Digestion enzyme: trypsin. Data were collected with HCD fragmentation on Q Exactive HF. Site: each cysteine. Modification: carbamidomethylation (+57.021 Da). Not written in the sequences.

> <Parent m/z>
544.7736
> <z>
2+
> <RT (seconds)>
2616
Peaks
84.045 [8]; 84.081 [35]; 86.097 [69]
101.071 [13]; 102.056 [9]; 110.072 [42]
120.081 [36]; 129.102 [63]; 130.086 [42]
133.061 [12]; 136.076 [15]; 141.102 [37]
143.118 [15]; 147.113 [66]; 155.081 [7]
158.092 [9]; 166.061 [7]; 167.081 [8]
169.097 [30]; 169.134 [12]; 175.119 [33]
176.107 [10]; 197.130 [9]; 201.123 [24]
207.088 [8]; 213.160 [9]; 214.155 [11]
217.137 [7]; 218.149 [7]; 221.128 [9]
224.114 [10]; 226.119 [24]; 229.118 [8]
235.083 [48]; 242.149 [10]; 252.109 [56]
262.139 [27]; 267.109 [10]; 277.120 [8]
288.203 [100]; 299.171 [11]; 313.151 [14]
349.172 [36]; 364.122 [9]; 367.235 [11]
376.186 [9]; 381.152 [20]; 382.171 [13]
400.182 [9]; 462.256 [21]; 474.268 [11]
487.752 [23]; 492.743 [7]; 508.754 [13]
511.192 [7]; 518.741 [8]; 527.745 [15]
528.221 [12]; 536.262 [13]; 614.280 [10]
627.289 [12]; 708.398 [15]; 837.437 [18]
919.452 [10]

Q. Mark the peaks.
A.
147.113 y1 +K
262.139 y2 +D
349.172 y3 +S
462.256 y4 +L
708.398 y6 +FV
837.437 y7 +E
487.752 y8^2 +H
252.109 b2 +NH
381.152 b3 +E
528.221 b4 +F
627.289 b5 +V
129.102 y1-H2O
130.086 y1-NH3
235.083 b2-NH3
364.122 b3-NH3
511.192 b4-NH3
224.114 a2
536.262 prec-NH3^2
201.123 LS internal
213.160 VL internal
267.109 HE internal
277.120 EF internal
376.186 EFV internal
84.045 immonium E-H2O
84.081 immonium K-NH3
86.097 immonium L/I
102.056 immonium E
110.072 immonium H
120.081 immonium F

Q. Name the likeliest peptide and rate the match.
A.
1) NHEFVLSDK (very strong)

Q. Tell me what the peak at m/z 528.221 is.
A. mz=528.221; ion=b4; description=the first 4 residues (NHEF), charge 1+

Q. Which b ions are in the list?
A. b2, b3, b4 and b5.

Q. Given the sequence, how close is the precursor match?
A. Calculated m/z: 544.7722; error: +2.6 ppm.

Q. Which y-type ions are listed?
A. y1, y2, y3, y4, y6, y7 and y8.